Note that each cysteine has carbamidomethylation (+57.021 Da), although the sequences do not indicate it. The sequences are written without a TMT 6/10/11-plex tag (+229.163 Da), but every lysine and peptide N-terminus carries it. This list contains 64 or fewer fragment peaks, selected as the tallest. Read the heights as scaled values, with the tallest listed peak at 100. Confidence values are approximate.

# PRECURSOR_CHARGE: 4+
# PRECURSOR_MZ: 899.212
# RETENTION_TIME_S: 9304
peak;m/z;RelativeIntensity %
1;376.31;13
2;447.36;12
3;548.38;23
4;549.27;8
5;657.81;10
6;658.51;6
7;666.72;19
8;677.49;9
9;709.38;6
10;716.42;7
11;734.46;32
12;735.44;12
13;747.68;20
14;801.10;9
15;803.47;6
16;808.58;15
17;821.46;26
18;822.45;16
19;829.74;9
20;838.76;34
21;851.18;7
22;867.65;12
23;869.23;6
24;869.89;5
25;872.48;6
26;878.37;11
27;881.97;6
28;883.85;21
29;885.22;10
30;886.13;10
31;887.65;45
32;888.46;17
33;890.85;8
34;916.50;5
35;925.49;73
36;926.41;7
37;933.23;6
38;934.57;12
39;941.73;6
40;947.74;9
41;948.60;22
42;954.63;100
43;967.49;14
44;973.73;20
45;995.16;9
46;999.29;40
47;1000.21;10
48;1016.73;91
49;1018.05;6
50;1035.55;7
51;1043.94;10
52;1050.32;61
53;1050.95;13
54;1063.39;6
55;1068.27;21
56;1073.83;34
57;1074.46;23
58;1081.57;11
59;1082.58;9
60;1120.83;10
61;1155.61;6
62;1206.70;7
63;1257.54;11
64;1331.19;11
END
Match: ARPTRAETSDVANAVLDGADCIM(+15.99)LSGETAK
Conf.: 99%
Elemental formula: C143[13C]8H255N41[15N]2O53S2; Theoretical neutral mass: 3592.8231 Da; Matched intensity: 51%; Bonds covered: 14 of 29; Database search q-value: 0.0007; From protein: Pyruvate kinase PKLR (Pklr, P12928); Species: Rattus norvegicus; Measured neutral mass: 3592.819 Da
Assigned peaks: 376.31: y_1, 447.36: y_2, 548.38: y_3, 677.49: y_4, 734.46: y_5, 821.46: y_6, 934.57: y_7, 1081.57: y_8, 657.81: b_10²⁺, 885.22: b_15²⁺, 941.73: b_16²⁺, 999.29: b_17²⁺, 666.72: b_17³⁺, 1120.83: b_20²⁺, 747.68: b_20³⁺, 801.10: b_21³⁺, 1257.54: b_22²⁺, 838.76: b_22³⁺, 887.65: b_23³⁺, 925.49: b_24³⁺, 1050.32: b_28³⁺, 1073.83: b_29³⁺, 716.42: y_5-H2O, 803.47: y_6-H2O, 916.50: y_7-H2O, 549.27: y_3 13C, 735.44: y_5 13C, 822.45: y_6 13C

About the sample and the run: The sample under study is from Rattus norvegicus. Recorded for this sample: strain: Han Wistar (RjHan:WI); time: 12 weeks on diet; diet: CDAA and CSAA animals mixed in one TMT plex. Digestion: trypsin. MS/MS on Orbitrap Fusion Lumos, fragmentation by CID. Fragment tolerance: 0.5 m/z.